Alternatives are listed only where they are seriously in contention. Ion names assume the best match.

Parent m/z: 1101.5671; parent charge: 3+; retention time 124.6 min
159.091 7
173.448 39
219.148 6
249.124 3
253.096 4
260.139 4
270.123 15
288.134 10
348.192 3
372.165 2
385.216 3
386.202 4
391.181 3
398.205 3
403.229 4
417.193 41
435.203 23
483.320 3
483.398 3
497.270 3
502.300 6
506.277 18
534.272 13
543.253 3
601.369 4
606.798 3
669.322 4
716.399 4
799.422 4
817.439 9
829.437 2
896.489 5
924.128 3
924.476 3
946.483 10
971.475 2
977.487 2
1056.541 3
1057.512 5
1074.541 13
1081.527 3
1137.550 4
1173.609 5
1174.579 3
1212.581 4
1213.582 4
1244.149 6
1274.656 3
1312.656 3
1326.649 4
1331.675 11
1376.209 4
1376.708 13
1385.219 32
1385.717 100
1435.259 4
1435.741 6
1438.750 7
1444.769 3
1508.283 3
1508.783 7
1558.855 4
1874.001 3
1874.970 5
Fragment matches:
403.229  y(3) +QQK
502.300  y(4) +V
601.369  y(5) +V
716.399  y(6) +D
946.483  y(8) +ET
1074.541  y(9) +Q
1173.609  y(10) +V
1274.656  y(11) +T
1331.675  y(12) +G
1444.769  y(13) +I
1385.219  y(27)^2+
1508.283  y(29)^2+ +FV
288.134  b(2) +WT
435.203  b(3) +F
534.272  b(4) +V
386.202  y(3)-NH3
1056.541  y(9)-H2O
1057.512  y(9)-NH3
1376.209  y(27)-H2O^2+
1376.708  y(27)-NH3^2+
270.123  b(2)-H2O
417.193  b(3)-H2O
799.422  b(7)-H2O
1312.656  b(12)-H2O
260.139  a(2)
506.277  a(4)
249.124  int TF
348.192  int TFV
398.205  int PSVN
497.270  int PSVNV
159.091  Imm-W
1385.717  y(27)^2+ M+1
1508.783  y(29)^2+ M+1
Assignment: WTFVPSVNVGDKVGSGDIIGTVQETDVVQQK (very likely, 90%)
Modified residues: none
Chemical formula: C146H232N38O49
Calculated mass: 3301.6830 Da
Protein match: V-type ATP synthase alpha chain (atpA, A0ABV1D1J5)
Taxon: Enterocloster hominis
Measured neutral mass: 3301.679 Da
Order not shown by the fragments: W1-T2, P5-I18, E24-T25, Q29-K31

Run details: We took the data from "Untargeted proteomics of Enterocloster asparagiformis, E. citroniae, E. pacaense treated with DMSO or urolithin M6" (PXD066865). The proteins were cleaved with trypsin. Mass spectrometer: Orbitrap Fusion.